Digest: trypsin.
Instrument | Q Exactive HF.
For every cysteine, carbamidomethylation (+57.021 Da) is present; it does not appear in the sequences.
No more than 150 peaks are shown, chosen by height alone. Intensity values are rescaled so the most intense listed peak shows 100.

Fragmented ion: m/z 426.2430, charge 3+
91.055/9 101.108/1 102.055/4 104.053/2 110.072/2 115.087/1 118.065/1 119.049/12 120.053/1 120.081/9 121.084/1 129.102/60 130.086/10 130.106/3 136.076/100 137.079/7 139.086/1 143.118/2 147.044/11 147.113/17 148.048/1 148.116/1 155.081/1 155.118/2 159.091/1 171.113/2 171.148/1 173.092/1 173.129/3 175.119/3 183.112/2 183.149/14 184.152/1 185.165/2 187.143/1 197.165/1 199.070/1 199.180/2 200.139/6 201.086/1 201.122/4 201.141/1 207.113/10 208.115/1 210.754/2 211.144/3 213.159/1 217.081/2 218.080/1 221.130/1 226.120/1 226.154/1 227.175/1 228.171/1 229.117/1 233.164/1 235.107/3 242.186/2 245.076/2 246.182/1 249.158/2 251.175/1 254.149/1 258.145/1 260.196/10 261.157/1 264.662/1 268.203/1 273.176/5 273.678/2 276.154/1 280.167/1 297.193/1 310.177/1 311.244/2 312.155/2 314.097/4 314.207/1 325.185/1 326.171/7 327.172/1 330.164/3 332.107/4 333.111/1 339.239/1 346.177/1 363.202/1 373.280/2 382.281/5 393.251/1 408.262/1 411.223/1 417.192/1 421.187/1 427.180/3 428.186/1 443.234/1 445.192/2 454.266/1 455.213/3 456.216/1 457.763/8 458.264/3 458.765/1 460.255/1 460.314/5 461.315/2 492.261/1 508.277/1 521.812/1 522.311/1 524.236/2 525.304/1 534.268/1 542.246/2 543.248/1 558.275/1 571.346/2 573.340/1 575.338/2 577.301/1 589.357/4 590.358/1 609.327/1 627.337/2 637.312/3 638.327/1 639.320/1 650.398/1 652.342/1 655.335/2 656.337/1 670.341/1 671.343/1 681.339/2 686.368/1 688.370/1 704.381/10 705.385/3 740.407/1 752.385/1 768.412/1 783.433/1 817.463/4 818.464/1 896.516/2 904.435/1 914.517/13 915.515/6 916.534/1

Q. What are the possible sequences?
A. YAKPIDESLLK
Posterior probability: 99%

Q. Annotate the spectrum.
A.
101.108: imm(K)
102.055: imm(E)
129.102: y1-H2O
130.086: y1-NH3
130.106: y1-H2O iso1
136.076: imm(Y)
137.079: imm(Y) iso1
147.113: y1
148.116: y1 iso1
173.129: int SL-CO
183.112: int SL-H2O
183.149: int PI-CO
184.152: int PI-CO iso1
187.143: y3++
199.070: int ES-H2O
199.180: int LL-CO
200.139: int AK
201.122: int SL
201.141: int AK iso1
207.113: a2
208.115: a2 iso1
211.144: int PI
217.081: int ES
226.154: int KP
227.175: int LL
229.117: int ID
235.107: b2
242.186: y2-H2O
245.076: int DE
260.196: y2
297.193: int AKP
312.155: int ESL-H2O
314.097: int DES-H2O
314.207: int SLL
326.171: int PID
327.172: int PID iso1
330.164: int ESL
332.107: int DES
333.111: int DES iso1
339.239: int KPI
346.177: b3-NH3
363.202: b3
373.280: y3
445.192: int IDES
454.266: int KPID
455.213: int PIDE
456.216: int PIDE iso1
457.763: y8++
458.264: y8++ iso1
458.765: y8++ iso2
460.255: b4
460.314: y4
461.315: y4 iso1
521.812: y9++
522.311: y9++ iso1
542.246: int PIDES
543.248: int PIDES iso1
571.346: y5-H2O
573.340: b5
589.357: y5
590.358: y5 iso1
671.343: b6-NH3
686.368: y6-H2O
688.370: b6
704.381: y6
705.385: y6 iso1
817.463: y7
818.464: y7 iso1
896.516: y8-H2O
904.435: b8
914.517: y8
915.515: y8 iso1

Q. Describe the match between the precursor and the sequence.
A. Using the theoretical m/z of 426.2431, one obtains an error of -0.2 ppm.

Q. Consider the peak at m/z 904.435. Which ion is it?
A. m/z 904.435, ion b8, the first 8 residues (YAKPIDES), charge 1+.

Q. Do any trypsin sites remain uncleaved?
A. None.

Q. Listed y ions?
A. y1, y2, y3, y4, y5, y6, y7, y8 and y9.